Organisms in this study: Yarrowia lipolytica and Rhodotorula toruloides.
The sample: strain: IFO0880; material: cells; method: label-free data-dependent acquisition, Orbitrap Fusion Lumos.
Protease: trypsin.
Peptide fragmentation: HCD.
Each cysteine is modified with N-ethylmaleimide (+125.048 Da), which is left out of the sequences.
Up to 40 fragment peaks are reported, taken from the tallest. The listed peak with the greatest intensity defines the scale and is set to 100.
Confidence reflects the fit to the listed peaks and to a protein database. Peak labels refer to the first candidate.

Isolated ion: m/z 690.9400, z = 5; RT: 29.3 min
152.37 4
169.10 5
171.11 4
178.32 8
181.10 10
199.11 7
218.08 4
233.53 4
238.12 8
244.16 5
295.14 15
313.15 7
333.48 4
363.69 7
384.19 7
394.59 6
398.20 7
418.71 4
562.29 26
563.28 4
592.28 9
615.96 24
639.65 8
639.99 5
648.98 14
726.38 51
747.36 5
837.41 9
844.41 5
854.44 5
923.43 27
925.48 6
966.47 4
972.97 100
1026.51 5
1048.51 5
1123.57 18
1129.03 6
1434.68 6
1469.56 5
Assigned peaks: {"y2+ +PK": 244.16, "y8+": 854.44, "y9+ +A": 925.48, "y10+ +T": 1026.51, "y11+ +P": 1123.57, "y11++": 562.29, "b7+": 726.38, "b7++": 363.69, "b14+": 1434.68, "b17+++ +PEN": 592.28, "b18++ +A": 923.43, "b18+++": 615.96, "b19++ +V": 972.97, "b19+++": 648.98, "b23++": 1129.03, "y8-NH3+": 837.41, "y8-H2O++": 418.71, "b3-H2O+": 238.12, "b8-H2O++": 398.20, "b21-NH3++": 1048.51, "internal-AP": 169.10, "internal-AV": 171.11, "internal-PT-H2O": 181.10, "internal-PT": 199.11, "internal-QPS-H2O": 295.14, "internal-QPS": 313.15, "internal-AQPS": 384.19}
Hits:
1) SAPHPVHSTAQPSHPENAVPASGAPTAQPGQEAPK	0.90
Calculated mass: 3449.6712 Da | Mass error: -2.2 ppm | Matched intensity: 86% | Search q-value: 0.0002 | Residues whose order the peaks leave open: S1-H7, S8-H14, P15-N17, P20-G23, Q28-A33, P34-K35